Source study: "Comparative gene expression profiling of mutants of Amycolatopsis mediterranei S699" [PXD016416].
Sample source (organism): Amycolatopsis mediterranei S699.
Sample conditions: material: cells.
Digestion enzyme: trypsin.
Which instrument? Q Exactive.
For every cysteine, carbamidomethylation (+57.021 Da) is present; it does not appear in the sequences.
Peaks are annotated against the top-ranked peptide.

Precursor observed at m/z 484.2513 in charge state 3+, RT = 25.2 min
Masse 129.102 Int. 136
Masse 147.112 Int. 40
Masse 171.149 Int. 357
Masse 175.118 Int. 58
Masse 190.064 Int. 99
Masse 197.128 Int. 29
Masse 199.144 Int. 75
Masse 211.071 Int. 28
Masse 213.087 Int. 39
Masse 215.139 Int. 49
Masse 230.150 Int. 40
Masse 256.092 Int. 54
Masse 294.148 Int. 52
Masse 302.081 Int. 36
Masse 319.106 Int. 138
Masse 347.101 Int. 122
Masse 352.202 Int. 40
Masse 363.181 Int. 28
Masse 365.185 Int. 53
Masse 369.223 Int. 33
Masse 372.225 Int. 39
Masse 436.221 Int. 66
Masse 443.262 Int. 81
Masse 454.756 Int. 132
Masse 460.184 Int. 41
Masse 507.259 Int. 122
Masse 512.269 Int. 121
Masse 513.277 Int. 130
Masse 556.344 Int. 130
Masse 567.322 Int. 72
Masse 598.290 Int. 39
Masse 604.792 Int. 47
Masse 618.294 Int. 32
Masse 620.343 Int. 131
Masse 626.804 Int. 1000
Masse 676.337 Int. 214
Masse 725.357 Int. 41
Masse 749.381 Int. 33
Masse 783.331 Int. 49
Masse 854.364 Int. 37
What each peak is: 171.149 [a2]; 175.118 [y1]; 199.144 [b2]; 352.202 [y3-NH3]; 369.223 [y3]; 454.756 [y8++]; 512.269 [y9++]; 567.322 [y5]; 598.290 [y11++]; 618.294 [y12-NH3++]; 626.804 [y12++]; 676.337 [y13++]
Possible identities: {"VVGGDDANRPTPPR": "99%"}
Calculated mass: 1449.7324 Da | Precursor error: -0.3 ppm | Intensity explained: 53% | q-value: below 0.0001 | Source protein: 4-diphosphocytidyl-2-C-methyl-D-erythritol kinase (ispE, A0A9R0P637) | Position in protein: 288-301 | Species: Amycolatopsis mediterranei | Precursor neutral mass: 1449.732 Da | Stretches of unproven order: G4-D5, A7-R9, P10-T11